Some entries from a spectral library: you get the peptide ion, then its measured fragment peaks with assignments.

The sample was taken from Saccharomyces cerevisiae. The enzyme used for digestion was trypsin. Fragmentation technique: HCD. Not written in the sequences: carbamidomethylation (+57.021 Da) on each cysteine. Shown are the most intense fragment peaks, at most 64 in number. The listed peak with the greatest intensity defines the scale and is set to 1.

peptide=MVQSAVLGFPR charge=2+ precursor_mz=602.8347
86.097:0.30 <immonium L/I>
101.072:0.32 <immonium Q>
104.054:0.12 <immonium M>
110.072:0.09
115.087:0.08
120.082:0.20 <immonium F>
129.103:0.23
136.077:0.19
143.083:0.07
143.119:0.05
147.114:0.09
158.101:0.19
159.093:0.07
169.135:0.06
173.130:0.07
173.508:0.27
175.120:0.12 <y1>
198.089:0.08 <int QS-H2O>
201.126:0.10
203.123:1.00 <a2>
216.100:0.11 <int QS>
217.138:0.06
219.115:0.05
228.136:0.14 <int VQ>
230.079:0.06
230.116:0.13
231.118:0.29 <b2>
237.137:0.06
244.095:0.06
255.148:0.12 <y2-NH3>
269.127:0.07
272.174:0.18 <y2>
275.210:0.05
341.185:0.13
359.178:0.20 <b3>
369.181:0.12
371.178:0.05
386.208:0.06 <int VQSA>
399.215:0.08
419.245:0.11 <y3>
428.200:0.05 <b4-H2O>
476.266:0.67 <y4>
478.774:0.45 <y9-H2O++>
485.244:0.09
498.283:0.05
499.238:0.07 <b5-H2O>
517.250:0.06 <b5>
589.352:0.65 <y5>
669.342:0.13
688.420:0.52 <y6>
724.905:0.09
737.409:0.06
759.458:0.36 <y7>
768.411:0.08 <b8-H2O>
769.412:0.09
785.414:0.06
801.410:0.06
846.491:0.93 <y8>
937.506:0.09
956.539:0.07 <y9-H2O>
957.524:0.18 <y9-NH3>
974.550:0.72 <y9>
1044.513:0.05
1073.618:0.07 <y10>
Estimated probability: 0.99